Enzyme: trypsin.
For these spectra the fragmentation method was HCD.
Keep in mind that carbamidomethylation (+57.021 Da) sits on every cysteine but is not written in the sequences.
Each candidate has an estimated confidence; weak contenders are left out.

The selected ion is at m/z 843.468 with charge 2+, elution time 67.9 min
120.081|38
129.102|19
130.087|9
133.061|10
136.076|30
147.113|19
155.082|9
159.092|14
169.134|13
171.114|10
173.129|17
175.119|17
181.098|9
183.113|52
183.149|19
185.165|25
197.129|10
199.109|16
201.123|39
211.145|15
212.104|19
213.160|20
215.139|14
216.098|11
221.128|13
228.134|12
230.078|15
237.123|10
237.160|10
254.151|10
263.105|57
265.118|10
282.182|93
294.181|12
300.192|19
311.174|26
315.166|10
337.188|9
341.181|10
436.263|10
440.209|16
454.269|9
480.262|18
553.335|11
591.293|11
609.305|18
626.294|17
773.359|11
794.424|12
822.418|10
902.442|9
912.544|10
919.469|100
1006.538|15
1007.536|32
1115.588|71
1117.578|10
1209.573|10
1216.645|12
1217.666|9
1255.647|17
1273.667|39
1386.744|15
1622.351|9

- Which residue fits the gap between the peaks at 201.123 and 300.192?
  The spacing comes out at 99.069. That corresponds to valine (V), residue mass 99.068.

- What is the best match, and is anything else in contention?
  VTVIGTPVPNVEWFK - 99%

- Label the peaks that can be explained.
  y7 = 919.469, b3-H2O = 282.182, y9 = 1115.588, b2-H2O = 183.113, y11 = 1273.667, b2 = 201.123, F immonium = 120.081, int. VPN = 311.174, int. VI-CO = 185.165, int. VI = 213.160, y1-H2O = 129.102, y1 = 147.113, b3 = 300.192, int. PN = 212.104, y4 = 609.305, y3 = 480.262, a2 = 173.129, int. PNVEW = 626.294, y11-H2O = 1255.647, int. TP = 199.109, y12 = 1386.744, W immonium = 159.092, int. PV-CO = 169.134, y2 = 294.181, y10 = 1216.645, b6-H2O = 553.335, y4-H2O = 591.293, int. PNVEWF = 773.359, y6 = 822.418, int. PV = 197.129, int. IG = 171.114, y7-NH3 = 902.442, int. TP-H2O = 181.098, y1-NH3 = 130.087

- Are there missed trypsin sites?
  Zero.

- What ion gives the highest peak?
  The signal at m/z 919.469 is annotated y7: the last 7 residues (PNVEWFK), charge 1+.